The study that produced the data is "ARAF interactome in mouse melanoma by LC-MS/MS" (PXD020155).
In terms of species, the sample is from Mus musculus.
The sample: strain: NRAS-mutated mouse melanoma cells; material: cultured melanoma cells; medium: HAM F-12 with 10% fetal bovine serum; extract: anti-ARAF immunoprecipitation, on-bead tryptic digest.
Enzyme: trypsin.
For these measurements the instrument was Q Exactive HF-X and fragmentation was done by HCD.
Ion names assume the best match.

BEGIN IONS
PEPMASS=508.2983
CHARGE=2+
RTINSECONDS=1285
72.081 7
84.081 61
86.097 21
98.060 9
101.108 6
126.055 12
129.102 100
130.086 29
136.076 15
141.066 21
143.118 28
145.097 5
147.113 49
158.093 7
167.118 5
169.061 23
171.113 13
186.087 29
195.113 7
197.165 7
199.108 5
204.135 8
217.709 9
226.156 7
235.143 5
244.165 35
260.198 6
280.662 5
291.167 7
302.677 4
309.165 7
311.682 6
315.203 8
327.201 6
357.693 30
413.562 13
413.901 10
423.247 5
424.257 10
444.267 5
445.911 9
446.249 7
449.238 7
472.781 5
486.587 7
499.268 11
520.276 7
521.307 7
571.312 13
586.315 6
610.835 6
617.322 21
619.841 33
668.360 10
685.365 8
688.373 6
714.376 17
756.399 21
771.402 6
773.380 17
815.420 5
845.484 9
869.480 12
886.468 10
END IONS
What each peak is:
- y1, 147.113
- y2, 260.198
- y8, 845.484
- y8(2+), 423.247
- y9(2+), 472.781
- b2, 171.113
- b7, 685.365
- b8, 756.399
- b9, 869.480
- y1-H2O, 129.102
- y1-NH3, 130.086
- a2, 143.118
- imm. V, 72.081
- imm. K-NH3, 84.081
- imm. L/I, 86.097
- imm. K, 101.108
Suggested sequence: AVSARAEAIK 0.99
Share of listed intensity explained: 42%
Backbone bonds with an ion: 5 of 9
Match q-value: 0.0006
Protein: Large ribosomal subunit protein eL29 (Rpl29, P47915)
Location: 64-73
Organism: Mus musculus
Measured neutral mass: 1014.582 Da
Probable co-eluting peptide: ANPPPTKTPPASASGK, 3+, precursor 507.61. Ions: b2 186.087, y2 204.135, y3 291.167, y5 449.238, y6 520.276, y7 617.322, y8 714.376